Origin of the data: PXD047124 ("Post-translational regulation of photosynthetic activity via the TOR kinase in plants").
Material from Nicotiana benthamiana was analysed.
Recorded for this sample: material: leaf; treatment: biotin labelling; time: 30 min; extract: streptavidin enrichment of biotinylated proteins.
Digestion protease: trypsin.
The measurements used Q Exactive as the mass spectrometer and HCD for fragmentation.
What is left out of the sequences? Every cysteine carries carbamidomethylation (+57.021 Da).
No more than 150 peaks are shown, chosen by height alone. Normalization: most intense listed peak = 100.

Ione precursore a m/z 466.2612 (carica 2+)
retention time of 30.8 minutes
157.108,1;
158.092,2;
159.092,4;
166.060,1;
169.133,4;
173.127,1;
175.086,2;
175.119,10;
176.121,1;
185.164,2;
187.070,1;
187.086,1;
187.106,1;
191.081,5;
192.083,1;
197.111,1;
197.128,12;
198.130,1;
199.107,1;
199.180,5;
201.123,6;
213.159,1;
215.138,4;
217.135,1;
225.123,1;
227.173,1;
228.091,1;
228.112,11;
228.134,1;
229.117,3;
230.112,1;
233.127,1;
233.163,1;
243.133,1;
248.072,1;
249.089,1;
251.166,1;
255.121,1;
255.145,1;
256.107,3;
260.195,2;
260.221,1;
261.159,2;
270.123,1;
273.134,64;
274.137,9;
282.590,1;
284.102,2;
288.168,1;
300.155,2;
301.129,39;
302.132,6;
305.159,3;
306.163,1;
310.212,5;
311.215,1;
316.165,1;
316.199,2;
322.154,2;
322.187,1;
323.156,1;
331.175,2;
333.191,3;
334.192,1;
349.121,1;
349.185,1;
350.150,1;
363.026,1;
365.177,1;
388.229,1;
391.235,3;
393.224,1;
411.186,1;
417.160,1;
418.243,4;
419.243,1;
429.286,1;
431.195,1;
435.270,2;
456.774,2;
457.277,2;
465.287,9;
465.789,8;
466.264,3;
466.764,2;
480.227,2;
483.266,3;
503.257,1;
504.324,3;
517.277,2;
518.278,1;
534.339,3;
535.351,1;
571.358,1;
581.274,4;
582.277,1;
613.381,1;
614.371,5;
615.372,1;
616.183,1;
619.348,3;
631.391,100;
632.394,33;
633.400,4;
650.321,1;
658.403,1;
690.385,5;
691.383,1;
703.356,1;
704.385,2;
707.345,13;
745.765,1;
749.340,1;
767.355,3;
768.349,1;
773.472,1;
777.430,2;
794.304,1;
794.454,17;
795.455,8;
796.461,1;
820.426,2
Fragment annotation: 175.119 -> y1 +R; 322.187 -> y2 +F; 435.270 -> y3 +L; 534.339 -> y4 +V; 631.391 -> y5 +P; 316.199 -> y5++; 794.454 -> y6 +Y; 301.129 -> b2 +HY; 157.108 -> y1-H2O; 158.092 -> y1-NH3; 305.159 -> y2-NH3; 418.243 -> y3-NH3; 614.371 -> y5-NH3; 777.430 -> y6-NH3; 273.134 -> a2; 169.133 -> internal PV-CO; 185.164 -> internal VL-CO; 197.128 -> internal PV; 213.159 -> internal VL; 233.163 -> internal LF-CO; 261.159 -> internal LF; 310.212 -> internal PVL; 457.277 -> internal PVLF; 176.121 -> y1 M+1; 198.130 -> internal PV M+1; 274.137 -> a2 M+1; 302.132 -> b2 M+1; 306.163 -> y2-NH3 M+1; 311.215 -> internal PVL M+1; 419.243 -> y3-NH3 M+1; 615.372 -> y5-NH3 M+1; 632.394 -> y5 M+1; 633.400 -> y5 M+2; 795.455 -> y6 M+1; 796.461 -> y6 M+2
Assignment: HYPVLFR
Assignment confidence: confident, 99%
Other contenders: none found
PTMs: none | Elemental formula: C46H66N12O9 | Precursor error: +0.3 ppm